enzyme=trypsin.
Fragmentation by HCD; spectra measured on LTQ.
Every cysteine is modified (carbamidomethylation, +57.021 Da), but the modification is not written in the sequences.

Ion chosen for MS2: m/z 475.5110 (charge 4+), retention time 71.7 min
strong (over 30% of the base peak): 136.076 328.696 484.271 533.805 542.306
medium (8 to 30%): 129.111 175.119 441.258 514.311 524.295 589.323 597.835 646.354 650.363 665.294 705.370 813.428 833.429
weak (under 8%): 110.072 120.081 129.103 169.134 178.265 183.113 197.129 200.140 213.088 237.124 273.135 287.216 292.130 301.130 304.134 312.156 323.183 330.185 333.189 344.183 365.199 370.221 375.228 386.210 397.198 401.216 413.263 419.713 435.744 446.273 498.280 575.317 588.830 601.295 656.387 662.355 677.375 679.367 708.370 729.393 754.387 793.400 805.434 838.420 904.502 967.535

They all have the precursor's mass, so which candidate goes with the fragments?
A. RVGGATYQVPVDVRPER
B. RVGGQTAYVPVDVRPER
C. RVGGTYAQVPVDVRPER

Best fit: A
The b and y ion matches total 17 for A, 13 for B and 14 for C.

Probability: 99%
Peak assignments: 175.119: y1, 401.216: y3, 656.387: y5, 328.696: y5^2+, 386.210: y6^2+, 435.744: y7^2+, 967.535: y8, 484.271: y8^2+, 323.183: y8^3+, 533.805: y9^2+, 597.835: y10^2+, 679.367: y11^2+, 370.221: b4, 441.258: b5, 542.306: b6, 705.370: b7, 833.429: b8, 754.387: y6-NH3, 588.830: y10-H2O^2+, 589.323: y10-NH3^2+, 813.428: y15-H2O^2+, 524.295: b6-H2O, 344.183: b7-H2O^2+, 413.263: a5, 514.311: a6, 677.375: a7, 805.434: a8, 169.134: internal-VP-CO, 197.129: internal-VP, 292.130: internal-YQ, 312.156: internal-PVD, 136.076: immonium Y